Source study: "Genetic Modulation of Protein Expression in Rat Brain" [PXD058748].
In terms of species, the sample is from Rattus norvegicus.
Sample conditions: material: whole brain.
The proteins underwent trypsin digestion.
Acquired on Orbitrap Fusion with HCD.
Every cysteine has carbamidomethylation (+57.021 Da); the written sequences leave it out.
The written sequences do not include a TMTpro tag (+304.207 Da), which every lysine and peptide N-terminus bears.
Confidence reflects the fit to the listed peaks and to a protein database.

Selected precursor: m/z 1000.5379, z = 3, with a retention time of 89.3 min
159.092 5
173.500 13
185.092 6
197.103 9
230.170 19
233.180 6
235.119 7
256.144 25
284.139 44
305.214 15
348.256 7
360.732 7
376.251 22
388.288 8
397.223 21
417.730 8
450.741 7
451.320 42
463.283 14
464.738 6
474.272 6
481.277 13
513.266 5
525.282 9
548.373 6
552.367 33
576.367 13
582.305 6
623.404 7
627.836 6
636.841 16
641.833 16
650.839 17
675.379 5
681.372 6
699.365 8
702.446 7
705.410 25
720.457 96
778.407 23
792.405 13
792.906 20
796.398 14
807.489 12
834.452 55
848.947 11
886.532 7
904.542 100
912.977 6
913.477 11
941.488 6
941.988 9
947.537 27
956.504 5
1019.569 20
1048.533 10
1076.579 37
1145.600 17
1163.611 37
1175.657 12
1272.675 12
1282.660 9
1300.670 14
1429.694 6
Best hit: ASLEEIESHPWLQGVDPSPATK (confidence 99%)
Modifications: only the fixed ones; Formula: C122[13C]14H213N29[15N]4O42; Mass error: +0.7 ppm; Share of listed intensity explained: 84%; Cleavages seen: 21 of 21; Protein match: SNF-related serine/threonine-protein kinase (Snrk, Q63553); Location: 258-279; Species: Rattus norvegicus; Residues the ladder does not order: none
Identified fragments: y6 = 904.542, y4 = 720.457, b5 = 834.452, int. PW = 284.139, y1 = 451.320, b7 = 1076.579, b8 = 1163.611, y2 = 552.367, b6 = 947.537, b4 = 705.410, int. PW-CO = 256.144, b1 = 376.251, int. PWL = 397.223, y7 = 1019.569, b11^2 M+1 = 792.906, b9^2 = 650.839, b8-H2O = 1145.600, b9-H2O^2 = 641.833, intact tag = 305.214, b9 = 1300.670, b2 = 463.283, b3 = 576.367, b11^2 = 792.405, a9 = 1272.675, y9 = 1175.657, y5 = 807.489, b12^2 = 848.947, b13^2 M+1 = 913.477, b16^2 = 1048.533, int. PWLQ = 525.282, b9-H2O = 1282.660, b14^2 M+1 = 941.988, b10^2 = 699.365, y6-H2O = 886.532, a1 = 348.256, y4^2 = 360.732, y3 = 623.404, int. HP = 235.119, y4-H2O = 702.446, b13^2 = 912.977, int. PS = 185.092, b14^2 = 941.488, a3 = 548.373, int. PWLQGV = 681.372, int. PWLQG = 582.305, W immonium = 159.092